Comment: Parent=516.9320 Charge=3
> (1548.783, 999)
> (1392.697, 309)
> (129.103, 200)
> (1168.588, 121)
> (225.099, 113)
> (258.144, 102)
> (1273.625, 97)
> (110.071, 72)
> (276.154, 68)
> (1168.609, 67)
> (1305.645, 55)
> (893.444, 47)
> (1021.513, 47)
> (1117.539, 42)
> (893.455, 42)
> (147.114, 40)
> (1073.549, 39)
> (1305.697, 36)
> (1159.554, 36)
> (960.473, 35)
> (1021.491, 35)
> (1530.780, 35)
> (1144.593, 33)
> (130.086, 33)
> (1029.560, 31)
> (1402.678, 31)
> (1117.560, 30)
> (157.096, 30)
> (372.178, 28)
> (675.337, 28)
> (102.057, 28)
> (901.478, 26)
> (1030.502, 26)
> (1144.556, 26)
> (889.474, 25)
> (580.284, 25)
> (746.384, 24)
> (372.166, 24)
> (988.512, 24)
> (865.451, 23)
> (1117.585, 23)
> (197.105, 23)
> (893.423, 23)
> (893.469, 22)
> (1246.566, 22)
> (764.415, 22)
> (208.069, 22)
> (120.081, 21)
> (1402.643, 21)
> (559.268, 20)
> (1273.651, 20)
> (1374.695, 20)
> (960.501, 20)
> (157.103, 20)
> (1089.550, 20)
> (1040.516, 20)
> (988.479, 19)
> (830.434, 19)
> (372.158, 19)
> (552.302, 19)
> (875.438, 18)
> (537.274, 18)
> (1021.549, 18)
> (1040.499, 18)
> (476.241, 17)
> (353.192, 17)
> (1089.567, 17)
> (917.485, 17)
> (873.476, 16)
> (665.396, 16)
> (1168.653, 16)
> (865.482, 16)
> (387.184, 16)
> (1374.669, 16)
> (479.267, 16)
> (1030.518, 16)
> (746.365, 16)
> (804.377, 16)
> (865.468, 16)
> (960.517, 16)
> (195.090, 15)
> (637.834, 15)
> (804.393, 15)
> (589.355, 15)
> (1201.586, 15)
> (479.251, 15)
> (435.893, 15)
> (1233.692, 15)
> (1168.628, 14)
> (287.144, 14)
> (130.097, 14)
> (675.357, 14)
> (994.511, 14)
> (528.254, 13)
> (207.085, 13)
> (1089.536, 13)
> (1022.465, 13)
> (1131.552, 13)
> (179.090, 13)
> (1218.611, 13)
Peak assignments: 147.114 is y_1, 276.154 is y_2, 476.241 is y_4, 1021.549 is y_8, 1168.609 is y_9, 1305.645 is y_10, 435.893 is y_10^3, 1392.697 is y_11, 746.384 is y_12^2, 157.096 is b_2, 528.254 is b_5, 675.337 is b_6, 960.473 is b_8, 1073.549 is b_9, 537.274 is b_9^2, 1144.593 is b_10, 1273.625 is b_11, 1402.678 is b_12, 130.086 is y_1-NH3, 258.144 is y_2-H2O, 387.184 is y_3-H2O, 1374.669 is y_11-H2O, 129.103 is a_2, 1374.695 is a_12, 1548.783 is p, 372.166 is SHF internal, 580.284 is FFRE internal, 102.057 is imm(E), 110.071 is imm(H), 120.081 is imm(F)
Candidate peptides:
  GVSHFFRELAEEK (almost certain, 99%)
Formula: C70H105N19O21
Intensity explained: 60%
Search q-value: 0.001
Source protein: Ferritin light chain (FTL, P02792)
Taxon: Homo sapiens

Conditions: Source organism: Homo sapiens. The peptides were analyzed without enzymatic digestion. The instrument in this experiment was TripleTOF 5600.